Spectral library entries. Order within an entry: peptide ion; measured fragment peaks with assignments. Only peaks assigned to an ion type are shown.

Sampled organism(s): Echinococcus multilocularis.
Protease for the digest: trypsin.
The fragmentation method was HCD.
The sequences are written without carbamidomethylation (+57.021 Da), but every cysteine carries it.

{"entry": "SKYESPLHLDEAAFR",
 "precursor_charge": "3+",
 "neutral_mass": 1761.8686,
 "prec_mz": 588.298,
 "mass_to_charge": [136.076, 821.414, 708.326, 479.741, 175.119, 958.477, 216.135, 251.151, 593.305, 628.324, 584.808, 774.379, 265.118, 464.258, 1168.602, 293.115, 223.155, 683.839, 805.407, 185.092, 1071.553, 361.187, 619.323, 158.092, 348.204, 379.198, 198.124, 157.097, 199.107],
 "h": [100, 84, 68, 60, 57, 52, 43, 38, 36, 31, 31, 30, 22, 19, 18, 17, 14, 12, 11, 11, 11, 10, 10, 10, 10, 9, 8, 8, 8],
 "ann": ["imm(Y)", "y7", "y6", "y8²⁺", "y1", "y8", "b2", "int. LH", "y5", "y11²⁺", "y10²⁺", "y13²⁺", "int. YE-CO", "y4", "y10", "int. YE", "int. LH-CO", "y12-H2O²⁺", "b7", "int. SP", "y9", "b3-H2O", "y11-H2O²⁺", "y1-NH3", "int. PLH", "b3", "b2-H2O", "int. SP-CO", "b2-NH3"]}
Assignment confidence: 99%

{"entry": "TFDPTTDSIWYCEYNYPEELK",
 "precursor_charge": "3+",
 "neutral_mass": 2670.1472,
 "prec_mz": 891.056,
 "mass_to_charge": [615.335, 221.129, 415.182, 356.145, 778.405, 1055.503, 290.081, 364.150, 1184.548, 1344.574, 469.230, 260.197, 249.123, 227.103, 960.431, 453.144, 978.443, 199.108, 322.154, 371.231, 324.101, 865.357, 502.216, 1507.652, 847.343, 389.241, 262.087, 278.114, 1164.529, 350.150, 1327.570, 250.121, 518.286, 263.104, 314.134, 1166.535, 1146.513, 663.301, 875.418],
 "h": [100, 62, 40, 31, 31, 30, 19, 19, 19, 18, 17, 16, 16, 16, 14, 13, 12, 11, 11, 11, 10, 10, 10, 10, 10, 9, 8, 8, 8, 6, 6, 6, 6, 6, 6, 5, 4, 4, 4],
 "ann": ["y5", "a2", "int. DPTT", "int. PEE", "y6", "y8", "int. CE", "b3", "y9", "y10", "int. PEEL", "y2", "b2", "int. PE", "b9-H2O", "int. YCE", "b9", "int. PT", "int. WY-CO", "y3-H2O", "int. YC", "b8", "int. PTTDS", "y11", "b8-H2O", "y3", "int. CE-CO", "int. YN", "b10", "int. WY", "b11", "int. YN-CO", "y4", "int. FD", "int. DPT", "y9-H2O", "b10-H2O", "b6", "y7-NH3"]}
Assignment confidence: 99%

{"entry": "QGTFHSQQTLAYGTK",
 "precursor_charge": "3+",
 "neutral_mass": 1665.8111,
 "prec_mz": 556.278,
 "mass_to_charge": [129.102, 539.283, 468.246, 305.181, 147.112, 136.076, 652.367, 130.086, 753.414, 120.081, 554.236, 248.161, 641.268, 769.330, 658.299, 416.194, 1096.548, 640.281, 864.442, 277.129, 287.174, 448.701, 207.114, 230.150, 385.172, 168.078, 169.061, 320.645, 384.675, 553.255, 235.108, 285.134, 897.397, 159.076],
 "h": [100, 98, 78, 72, 61, 52, 52, 43, 37, 36, 34, 30, 25, 24, 20, 20, 19, 19, 18, 17, 16, 16, 15, 15, 14, 13, 13, 13, 13, 13, 13, 12, 12, 11],
 "ann": ["y1-H2O", "y5", "y4", "y3", "y1", "imm(Y)", "y6", "y1-NH3", "y7", "imm(F)", "b5-NH3", "y2", "b6-NH3", "b7-NH3", "b6", "b4-H2O", "y10", "b6-H2O", "y8-NH3", "b5-H2O²⁺", "y3-H2O", "b8-H2O²⁺", "int. AY-CO", "y2-H2O", "b7-NH3²⁺", "b2-H2O", "b2-NH3", "b6-H2O²⁺", "b7-H2O²⁺", "b5-H2O", "int. AY", "int. FH", "b8-NH3", "int. GT"]}
Assignment confidence: 99%